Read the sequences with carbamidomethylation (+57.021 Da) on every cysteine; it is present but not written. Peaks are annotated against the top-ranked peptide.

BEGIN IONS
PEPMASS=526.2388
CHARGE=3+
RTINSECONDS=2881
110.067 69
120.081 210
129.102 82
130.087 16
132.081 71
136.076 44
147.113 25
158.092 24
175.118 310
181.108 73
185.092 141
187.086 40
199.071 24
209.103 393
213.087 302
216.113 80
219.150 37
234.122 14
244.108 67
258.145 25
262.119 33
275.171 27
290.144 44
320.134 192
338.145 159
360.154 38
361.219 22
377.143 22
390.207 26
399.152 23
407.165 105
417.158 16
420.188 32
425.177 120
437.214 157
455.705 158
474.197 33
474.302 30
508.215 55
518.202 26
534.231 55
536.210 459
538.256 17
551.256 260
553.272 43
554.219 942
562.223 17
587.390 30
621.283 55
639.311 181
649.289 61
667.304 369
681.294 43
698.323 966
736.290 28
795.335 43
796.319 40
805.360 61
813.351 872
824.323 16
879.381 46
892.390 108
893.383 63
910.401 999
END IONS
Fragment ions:
175.118: y1
290.144: y2
437.214: y3
551.256: y4
698.323: y5
813.351: y6
910.401: y7
455.705: y7²⁺
209.103: b2
338.145: b3
425.177: b4
554.219: b5
667.304: b6
879.381: b8
158.092: y1-NH3
420.188: y3-NH3
534.231: y4-NH3
681.294: y5-NH3
795.335: y6-H2O
796.319: y6-NH3
892.390: y7-H2O
893.383: y7-NH3
320.134: b3-H2O
407.165: b4-H2O
536.210: b5-H2O
649.289: b6-H2O
181.108: a2
639.311: a6
185.092: int(PD-CO)
213.087: int(PD)
234.122: int(FN-CO)
262.119: int(FN)
360.154: int(PDF)
377.143: int(DFN)
417.158: int(AESE)
474.197: int(PDFN)
736.290: int(PDFNFD)
120.081: immonium F
Best candidate: HAESEIPDFNFDR
Probability: 0.99
Also possible: n/a
PTMs: none | Formula: C69H97N19O24 | Theoretical neutral mass: 1575.6954 Da | Mass error: -0.5 ppm | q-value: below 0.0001 | Protein: Glycoside hydrolase family 92 protein (SMACR_00804, A0A8S8ZV75) | Protein's organism: Sordaria macrospora

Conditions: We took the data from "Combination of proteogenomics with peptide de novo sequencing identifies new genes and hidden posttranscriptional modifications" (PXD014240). The sample was sourced from Sordaria macrospora. Cleavage enzyme: trypsin.